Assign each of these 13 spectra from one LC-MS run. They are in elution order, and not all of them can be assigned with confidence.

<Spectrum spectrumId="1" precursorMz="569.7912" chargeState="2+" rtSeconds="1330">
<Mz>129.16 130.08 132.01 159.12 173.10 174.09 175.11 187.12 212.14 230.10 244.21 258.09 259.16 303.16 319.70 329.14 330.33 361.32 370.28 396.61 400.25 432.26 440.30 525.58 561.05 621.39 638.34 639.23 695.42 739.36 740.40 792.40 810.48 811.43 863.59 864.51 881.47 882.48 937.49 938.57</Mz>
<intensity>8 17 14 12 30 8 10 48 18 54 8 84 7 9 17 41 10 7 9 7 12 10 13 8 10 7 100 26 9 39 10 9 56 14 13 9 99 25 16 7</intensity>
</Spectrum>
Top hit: AWAATPTHQR
Assignment confidence: 99%
Precursor neutral mass: 1137.568 Da; Order taken from the database: A1-W2, P6-T7
Fragment ions:
* 638.34 = y5
* 881.47 = y8
* 258.09 = b2
* 810.48 = y7
* 230.10 = a2
* 329.14 = b3
* 739.36 = y6
* 639.23 = y5 iso1
* 882.48 = y8 iso1
* 319.70 = y5²⁺
* 811.43 = y7 iso1
* 440.30 = y3
* 400.25 = b4
* 159.12 = imm(W)
* 432.26 = y8-H2O²⁺
* 175.11 = y1
* 740.40 = y6 iso1
* 561.05 = parent-H2O²⁺
* 792.40 = y7-H2O
* 370.28 = y6²⁺
* 303.16 = y2
* 621.39 = y5-NH3
* 361.32 = y6-H2O²⁺

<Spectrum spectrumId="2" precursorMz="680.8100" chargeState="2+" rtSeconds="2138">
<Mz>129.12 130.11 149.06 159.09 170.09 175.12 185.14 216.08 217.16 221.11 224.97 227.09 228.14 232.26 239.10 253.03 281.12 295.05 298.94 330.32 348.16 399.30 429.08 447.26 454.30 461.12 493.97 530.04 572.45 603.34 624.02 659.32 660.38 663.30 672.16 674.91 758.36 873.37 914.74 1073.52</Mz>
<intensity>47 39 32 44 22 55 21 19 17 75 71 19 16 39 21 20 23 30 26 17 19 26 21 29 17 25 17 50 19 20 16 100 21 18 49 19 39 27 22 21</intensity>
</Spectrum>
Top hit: WTEADVPDQSGR
Assignment confidence: 99%
Precursor neutral mass: 1359.605 Da; Order taken from the database: W1-T2, E3-A4, P7-D8, Q9-S10
Fragment ions:
* 659.32 = y6
* 175.12 = y1
* 672.16 = parent-H2O²⁺
* 232.26 = y2
* 758.36 = y7
* 447.26 = y4
* 873.37 = y8
* 399.30 = b3-H2O
* 1073.52 = y10
* 660.38 = y6 iso1
* 603.34 = b5
* 330.32 = y6²⁺

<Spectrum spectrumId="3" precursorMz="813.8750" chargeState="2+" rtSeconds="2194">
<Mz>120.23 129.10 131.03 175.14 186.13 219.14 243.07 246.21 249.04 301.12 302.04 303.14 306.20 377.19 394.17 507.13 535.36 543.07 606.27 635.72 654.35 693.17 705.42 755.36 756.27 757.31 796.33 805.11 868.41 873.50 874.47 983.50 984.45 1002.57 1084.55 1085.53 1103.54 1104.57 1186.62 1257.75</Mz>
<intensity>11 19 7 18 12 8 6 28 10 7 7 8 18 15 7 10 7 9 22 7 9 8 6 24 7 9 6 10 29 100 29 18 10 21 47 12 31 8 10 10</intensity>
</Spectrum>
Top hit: SAFAM(ox)TEPAVASSDAR
Assignment confidence: 99%
Precursor neutral mass: 1625.735 Da; Order taken from the database: S1-F3, P8-A9, S12-D14
Fragment ions:
* 873.50 = y9
* 1103.54 = y11
* 874.47 = y9 iso1
* 246.21 = y2
* 606.27 = y6
* 1002.57 = y10
* 306.20 = b3
* 175.14 = y1
* 377.19 = b4
* 120.23 = imm(F)
* 805.11 = parent-H2O²⁺
* 1104.57 = y11 iso1
* 131.03 = a2
* 535.36 = y5
* 705.42 = y7

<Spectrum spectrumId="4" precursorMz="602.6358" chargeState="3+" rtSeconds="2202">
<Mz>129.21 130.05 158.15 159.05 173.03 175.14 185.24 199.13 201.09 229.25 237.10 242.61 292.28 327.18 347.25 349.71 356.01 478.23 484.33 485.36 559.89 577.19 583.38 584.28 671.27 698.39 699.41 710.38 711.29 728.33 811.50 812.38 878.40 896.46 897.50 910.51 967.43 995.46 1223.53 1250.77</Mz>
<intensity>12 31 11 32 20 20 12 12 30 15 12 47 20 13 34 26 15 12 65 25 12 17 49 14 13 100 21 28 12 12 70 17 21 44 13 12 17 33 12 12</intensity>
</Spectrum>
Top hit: EAFAHDGPAVIDVHTAR
Assignment confidence: 99%
Precursor neutral mass: 1804.886 Da; Order taken from the database: E1-A2, F3-H5, P8-A9, T15-A16
Fragment ions:
* 698.39 = y6
* 811.50 = y7
* 484.33 = y4
* 583.38 = y5
* 242.61 = y4²⁺
* 896.46 = b9
* 347.25 = y3
* 995.46 = b10
* 201.09 = b2
* 710.38 = b7-H2O
* 349.71 = y6²⁺
* 485.36 = y4 iso1
* 699.41 = y6 iso1
* 878.40 = b9-H2O
* 175.14 = y1
* 292.28 = y5²⁺
* 812.38 = y7 iso1
* 229.25 = y2-NH3
* 584.28 = y5 iso1
* 897.50 = b9 iso1
* 671.27 = b6
* 1223.53 = b12
* 910.51 = y8
* 728.33 = b7
* 711.29 = b7-H2O iso1
* 1250.77 = y12
* 158.15 = y1-NH3

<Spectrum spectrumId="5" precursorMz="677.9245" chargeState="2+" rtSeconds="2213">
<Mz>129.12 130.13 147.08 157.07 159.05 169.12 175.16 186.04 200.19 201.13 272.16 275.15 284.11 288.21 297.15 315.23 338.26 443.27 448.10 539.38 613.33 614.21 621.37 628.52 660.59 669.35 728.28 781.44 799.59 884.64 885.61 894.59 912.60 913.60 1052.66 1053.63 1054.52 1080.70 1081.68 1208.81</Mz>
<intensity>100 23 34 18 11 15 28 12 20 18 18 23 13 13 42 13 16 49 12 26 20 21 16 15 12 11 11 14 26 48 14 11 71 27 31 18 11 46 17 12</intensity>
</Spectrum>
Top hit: RLTLEVSLPAKK
Assignment confidence: 90%
Precursor neutral mass: 1353.834 Da; Order taken from the database: R1-E5, V6-S7, P9-A10
Fragment ions:
* 129.12 = a1
* 912.60 = b8
* 443.27 = y4
* 1080.70 = b10
* 147.08 = y1
* 1052.66 = a10
* 913.60 = b8 iso1
* 799.59 = b7
* 539.38 = y5-NH3
* 275.15 = y2
* 613.33 = b5
* 1081.68 = b10 iso1
* 781.44 = b7-H2O
* 1208.81 = b11
* 894.59 = b8-H2O

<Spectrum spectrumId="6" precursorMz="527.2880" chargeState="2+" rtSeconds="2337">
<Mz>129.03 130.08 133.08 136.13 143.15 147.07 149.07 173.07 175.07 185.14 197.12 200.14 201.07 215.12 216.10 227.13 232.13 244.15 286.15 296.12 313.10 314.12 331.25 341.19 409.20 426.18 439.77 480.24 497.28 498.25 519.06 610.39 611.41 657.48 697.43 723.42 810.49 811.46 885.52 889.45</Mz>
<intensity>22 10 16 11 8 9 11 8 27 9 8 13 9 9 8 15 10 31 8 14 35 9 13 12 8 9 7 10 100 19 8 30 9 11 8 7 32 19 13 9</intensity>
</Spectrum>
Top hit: DQSLLPPQR
Assignment confidence: 99%
Precursor neutral mass: 1052.561 Da; Order taken from the database: D1-Q2, P6-Q8
Fragment ions:
* 497.28 = y4
* 313.10 = b3-H2O
* 810.49 = y7
* 244.15 = b2
* 610.39 = y5
* 175.07 = y1
* 811.46 = y7 iso1
* 498.25 = y4 iso1
* 227.13 = b2-NH3
* 331.25 = b3
* 480.24 = y4-NH3
* 611.41 = y5 iso1
* 426.18 = b4-H2O
* 286.15 = y2-NH3
* 519.06 = parent-NH3²⁺

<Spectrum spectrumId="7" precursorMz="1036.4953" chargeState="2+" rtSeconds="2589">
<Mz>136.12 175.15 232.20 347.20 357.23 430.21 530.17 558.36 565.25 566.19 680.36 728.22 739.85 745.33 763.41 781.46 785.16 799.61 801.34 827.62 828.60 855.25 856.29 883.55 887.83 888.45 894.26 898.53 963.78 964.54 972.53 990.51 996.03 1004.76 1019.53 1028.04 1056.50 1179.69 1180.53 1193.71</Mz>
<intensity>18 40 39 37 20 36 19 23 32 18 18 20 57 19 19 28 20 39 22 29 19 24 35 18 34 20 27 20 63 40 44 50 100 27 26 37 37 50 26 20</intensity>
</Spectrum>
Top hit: QNM(ox)GM(ox)PGMHGTVAAVAALQR
Assignment confidence: 80%
Close rivals: QNMGM(ox)PGM(ox)HGTVAAVAALQR [10%]; QNM(ox)GMPGM(ox)HGTVAAVAALQR [10%]
Too few site-determining ions to place the modification firmly.
Precursor neutral mass: 2070.976 Da
Fragment ions, assuming the first:
* 739.85 = y15²⁺
* 972.53 = y19²⁺
* 175.15 = y1
* 799.61 = y8
* 1056.50 = y11
* 430.21 = b4-NH3
* 781.46 = y8-H2O
* 558.36 = y5
* 1193.71 = y12
* 728.22 = y7
* 898.53 = y9

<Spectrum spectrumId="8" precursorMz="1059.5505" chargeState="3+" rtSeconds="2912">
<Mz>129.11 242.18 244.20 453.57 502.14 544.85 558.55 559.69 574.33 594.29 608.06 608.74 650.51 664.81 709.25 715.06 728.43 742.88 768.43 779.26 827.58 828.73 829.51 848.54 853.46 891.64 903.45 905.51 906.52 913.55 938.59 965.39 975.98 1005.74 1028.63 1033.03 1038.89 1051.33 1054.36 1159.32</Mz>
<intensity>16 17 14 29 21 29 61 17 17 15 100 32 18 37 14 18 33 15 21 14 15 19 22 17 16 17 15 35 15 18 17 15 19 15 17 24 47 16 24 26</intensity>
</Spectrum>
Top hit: RILAEANHPLVIQAETM(ox)DAGADKAAELANK
Assignment confidence: 90%
Precursor neutral mass: 3175.630 Da; Order taken from the database: R1-N7, P9-L10, A14-E15, T16-A25, E26-K30
Fragment ions:
* 608.06 = b11²⁺
* 558.55 = b10²⁺
* 664.81 = b12²⁺
* 905.51 = b8
* 728.43 = b13²⁺
* 453.57 = b8²⁺
* 502.14 = b9²⁺ or y15-H2O³⁺
* 768.43 = b7
* 828.73 = b15²⁺
* 574.33 = y5
* 242.18 = a2
* 129.11 = a1 or y1-H2O
* 906.52 = b8 iso1
* 244.20 = y2-NH3

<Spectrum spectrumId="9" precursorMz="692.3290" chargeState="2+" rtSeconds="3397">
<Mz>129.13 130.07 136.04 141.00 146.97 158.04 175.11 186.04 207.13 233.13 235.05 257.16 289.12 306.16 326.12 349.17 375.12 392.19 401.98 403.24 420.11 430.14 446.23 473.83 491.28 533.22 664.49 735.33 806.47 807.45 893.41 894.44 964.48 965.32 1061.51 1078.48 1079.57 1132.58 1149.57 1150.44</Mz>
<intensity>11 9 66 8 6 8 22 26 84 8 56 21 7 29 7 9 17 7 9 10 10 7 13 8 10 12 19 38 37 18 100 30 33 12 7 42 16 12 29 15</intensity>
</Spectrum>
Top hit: AYANASAAMNLMR
Assignment confidence: 99%
Precursor neutral mass: 1382.643 Da; Order taken from the database: A1-Y2, N10-M12
Fragment ions:
* 893.41 = y8
* 207.13 = a2
* 136.04 = imm(Y)
* 235.05 = b2
* 1078.48 = y10
* 735.33 = y6
* 806.47 = y7
* 964.48 = y9
* 894.44 = y8 iso1
* 1149.57 = y11
* 306.16 = y2 or b3
* 175.11 = y1
* 664.49 = y5
* 807.45 = y7 iso1
* 1079.57 = y10 iso1
* 1150.44 = y11 iso1
* 533.22 = y4
* 1132.58 = y11-NH3
* 420.11 = b4
* 403.24 = b4-NH3
* 491.28 = b5
* 158.04 = y1-NH3
* 473.83 = y9-H2O²⁺
* 392.19 = a4

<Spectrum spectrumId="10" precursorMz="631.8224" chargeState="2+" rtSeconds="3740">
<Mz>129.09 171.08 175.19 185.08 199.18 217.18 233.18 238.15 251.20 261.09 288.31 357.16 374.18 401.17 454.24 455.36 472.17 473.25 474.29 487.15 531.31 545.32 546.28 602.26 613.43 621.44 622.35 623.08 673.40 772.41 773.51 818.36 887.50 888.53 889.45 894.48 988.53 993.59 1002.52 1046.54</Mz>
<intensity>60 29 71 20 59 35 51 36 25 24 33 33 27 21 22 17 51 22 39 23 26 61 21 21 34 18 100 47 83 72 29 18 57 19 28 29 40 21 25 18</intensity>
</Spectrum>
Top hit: FLLADDDVAAGR
Assignment confidence: 99%
Precursor neutral mass: 1261.630 Da; Order taken from the database: F1-L2, L3-A4, V8-G11
Fragment ions:
* 622.35 = parent-H2O²⁺
* 772.41 = b7-H2O
* 175.19 = y1
* 233.18 = a2
* 773.51 = b7-H2O iso1
* 889.45 = y9 or b8
* 374.18 = y4 or b3
* 1002.52 = y10
* 261.09 = b2
* 473.25 = y5
* 818.36 = y8

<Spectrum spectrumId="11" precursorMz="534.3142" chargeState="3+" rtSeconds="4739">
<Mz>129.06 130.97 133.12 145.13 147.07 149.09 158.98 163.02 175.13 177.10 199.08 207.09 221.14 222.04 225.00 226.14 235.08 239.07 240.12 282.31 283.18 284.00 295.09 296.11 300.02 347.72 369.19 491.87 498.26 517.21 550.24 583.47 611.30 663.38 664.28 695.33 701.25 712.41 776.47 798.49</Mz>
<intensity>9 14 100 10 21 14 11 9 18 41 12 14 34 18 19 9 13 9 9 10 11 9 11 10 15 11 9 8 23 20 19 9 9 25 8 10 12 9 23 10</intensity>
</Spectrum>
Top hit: RNINITILLFNNR
Assignment confidence: 99%
Precursor neutral mass: 1599.921 Da; Order taken from the database: R1-N4, F10-N11
Fragment ions:
* 663.38 = y5
* 498.26 = b4
* 776.47 = y6
* 550.24 = y4
* 175.13 = y1
* 347.72 = b6-H2O²⁺
* 145.13 = y2²⁺
* 611.30 = b5
* 712.41 = b6
* 664.28 = y5 iso1

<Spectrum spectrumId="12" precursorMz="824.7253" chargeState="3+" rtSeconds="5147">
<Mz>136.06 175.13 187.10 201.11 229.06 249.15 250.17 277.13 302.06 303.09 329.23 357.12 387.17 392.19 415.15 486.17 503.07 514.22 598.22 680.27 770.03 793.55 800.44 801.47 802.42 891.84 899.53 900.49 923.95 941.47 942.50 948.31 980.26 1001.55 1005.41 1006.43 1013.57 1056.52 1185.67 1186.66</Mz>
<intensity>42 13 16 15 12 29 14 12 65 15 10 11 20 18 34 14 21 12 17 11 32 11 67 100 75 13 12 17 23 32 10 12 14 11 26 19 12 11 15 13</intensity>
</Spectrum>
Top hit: ADDLVISGVPFTHDPWM(ox)ASQNR
Assignment confidence: 90%
Precursor neutral mass: 2471.154 Da; Order taken from the database: A1-D2, I6-F11, T12-D14, P15-N21
Fragment ions:
* 801.47 = y21³⁺ or y13²⁺
* 302.06 = b3
* 415.15 = b4
* 1005.41 = y8
* 387.17 = a4
* 1006.43 = y8 iso1
* 187.10 = b2
* 980.26 = y17²⁺
* 486.17 = y4-H2O or a5
* 175.13 = y1
* 514.22 = b5
* 680.27 = y11²⁺

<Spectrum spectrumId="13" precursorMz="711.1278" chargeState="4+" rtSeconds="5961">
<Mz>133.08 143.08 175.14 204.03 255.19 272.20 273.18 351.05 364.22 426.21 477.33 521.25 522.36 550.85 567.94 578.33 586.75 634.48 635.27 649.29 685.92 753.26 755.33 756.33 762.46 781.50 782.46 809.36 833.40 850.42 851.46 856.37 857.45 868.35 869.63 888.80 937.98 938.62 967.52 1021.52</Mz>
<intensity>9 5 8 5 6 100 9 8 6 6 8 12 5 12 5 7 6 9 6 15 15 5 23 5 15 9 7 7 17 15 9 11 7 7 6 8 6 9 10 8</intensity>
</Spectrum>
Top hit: VAAAHAIFSVVGDDLGVDHIVPSALDPR
Assignment confidence: 90%
Precursor neutral mass: 2840.482 Da; Order taken from the database: V1-A6, V10-G16, V17-D18, H19-V21, P22-D26
Fragment ions:
* 272.20 = y2
* 755.33 = y7
* 850.42 = b9-H2O
* 762.46 = b16²⁺
* 521.25 = b6
* 967.52 = y9 or b10
* 634.48 = b7
* 781.50 = b8
* 851.46 = b9-H2O iso1
* 175.14 = y1
* 868.35 = b9
* 255.19 = y2-NH3
* 869.63 = b18²⁺
* 756.33 = y7 iso1
* 522.36 = b6 iso1
* 143.08 = a2

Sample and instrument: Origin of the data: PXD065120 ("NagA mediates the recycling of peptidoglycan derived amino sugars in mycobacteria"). The sample comes from Mycolicibacterium smegmatis. The sample: material: whole cells; medium: Middlebrook 7H9; time: mid-exponential phase (OD600 0.8); genotype: nagA deletion mutant. The digesting enzyme was trypsin. Analysis was carried out on Orbitrap Fusion. Fragment tolerance: 0.5 m/z.